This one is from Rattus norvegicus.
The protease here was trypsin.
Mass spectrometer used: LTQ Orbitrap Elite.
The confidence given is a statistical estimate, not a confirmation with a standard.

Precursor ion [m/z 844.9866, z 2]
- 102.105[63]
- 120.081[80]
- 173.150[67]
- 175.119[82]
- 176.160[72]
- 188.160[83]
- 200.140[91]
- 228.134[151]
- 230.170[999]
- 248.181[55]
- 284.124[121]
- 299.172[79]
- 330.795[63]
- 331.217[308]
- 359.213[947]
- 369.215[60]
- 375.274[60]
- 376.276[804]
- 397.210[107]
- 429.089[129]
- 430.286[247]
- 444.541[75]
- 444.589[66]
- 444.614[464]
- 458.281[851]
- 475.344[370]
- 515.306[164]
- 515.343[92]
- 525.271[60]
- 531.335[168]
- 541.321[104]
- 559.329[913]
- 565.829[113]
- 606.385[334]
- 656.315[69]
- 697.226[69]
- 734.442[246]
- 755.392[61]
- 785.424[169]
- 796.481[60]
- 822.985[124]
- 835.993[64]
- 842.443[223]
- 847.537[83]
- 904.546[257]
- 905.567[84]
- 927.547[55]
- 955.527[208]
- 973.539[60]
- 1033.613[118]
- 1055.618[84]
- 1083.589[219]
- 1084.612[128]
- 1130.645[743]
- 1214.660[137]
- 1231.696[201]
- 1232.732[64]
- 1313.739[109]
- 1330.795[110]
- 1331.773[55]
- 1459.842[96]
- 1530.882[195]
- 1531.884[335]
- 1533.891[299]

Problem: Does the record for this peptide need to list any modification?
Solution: The answer is yes: a TMT 6/10/11-plex tag on the N-terminus and a TMT 6/10/11-plex tag on K11.

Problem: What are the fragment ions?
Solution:
376.28,y1
475.34,y2
606.39,y3
734.44,y4
904.55,y6
1130.65,y8
565.83,y8++
1231.70,y9
359.21,b1
458.28,b2
559.33,b3
785.42,b5
842.44,b6
955.53,b7
1083.59,b8
1214.66,y9-NH3
1313.74,y10-NH3
541.32,b3-H2O
331.22,a1
430.29,a2
531.34,a3
284.12,int PEG
299.17,int GLQ
397.21,int PEGL
230.17,whole tag

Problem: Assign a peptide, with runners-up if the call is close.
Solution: (tmt)-EVTPEGLQMVK(tmt)
Match probability: 0.99

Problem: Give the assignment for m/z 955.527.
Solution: The peak at m/z 955.527 belongs to b7, i.e. the first 7 residues (EVTPEGL), charge 1+.

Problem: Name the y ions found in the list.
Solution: y1, y2, y3, y4, y6, y8 and y9.

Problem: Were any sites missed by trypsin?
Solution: None present.

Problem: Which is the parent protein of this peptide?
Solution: Bifunctional phosphoribosylaminoimidazole carboxylase/phosphoribosylaminoimidazole succinocarboxamide synthetase (Paics, P51583), residues 236 to 246 (not unique: other genes encoding it, 1).